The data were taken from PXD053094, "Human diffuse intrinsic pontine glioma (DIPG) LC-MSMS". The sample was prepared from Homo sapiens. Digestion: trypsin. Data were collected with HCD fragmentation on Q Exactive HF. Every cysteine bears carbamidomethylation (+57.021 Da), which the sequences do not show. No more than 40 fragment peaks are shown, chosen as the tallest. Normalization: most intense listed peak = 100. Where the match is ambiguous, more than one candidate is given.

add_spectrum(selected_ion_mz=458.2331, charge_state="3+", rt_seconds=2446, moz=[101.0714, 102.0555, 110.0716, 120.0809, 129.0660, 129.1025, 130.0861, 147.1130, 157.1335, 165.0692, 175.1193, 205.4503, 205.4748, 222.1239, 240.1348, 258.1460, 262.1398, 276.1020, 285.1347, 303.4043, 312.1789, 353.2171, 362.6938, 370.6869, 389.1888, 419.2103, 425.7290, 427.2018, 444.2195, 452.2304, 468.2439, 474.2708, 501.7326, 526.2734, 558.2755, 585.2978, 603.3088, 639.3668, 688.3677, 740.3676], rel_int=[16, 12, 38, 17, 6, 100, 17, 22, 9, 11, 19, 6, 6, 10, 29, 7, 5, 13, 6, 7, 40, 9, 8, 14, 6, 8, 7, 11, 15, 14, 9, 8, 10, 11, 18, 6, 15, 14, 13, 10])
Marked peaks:
immonium Q: 101.0714
a1: 102.0555
immonium H: 110.0716
immonium F: 120.0809
y1-H2O: 129.1025
y1-NH3: 130.0861
y1: 147.1130
b2-H2O: 240.1348
b2: 258.1460
int FH: 285.1347
b3-H2O: 353.2171
y6(2+): 370.6869
y7(2+): 444.2195
precursor-H2O(3+): 452.2304
b4-H2O: 468.2439
y4: 474.2708
y8(2+): 501.7326
y9(2+): 558.2755
y5-H2O: 585.2978
y5: 603.3088
y6: 740.3676
ID: EKLDFHEAQQK
Posterior probability: 0.99
Also possible: none found
PTMs: none
Explained intensity: 65%
Backbone bonds with an ion: 7 of 10
Source protein: Zinc finger protein 638 (ZNF638, Q14966)
Species: Homo sapiens
Order taken from the database: E1-K2, A8-Q10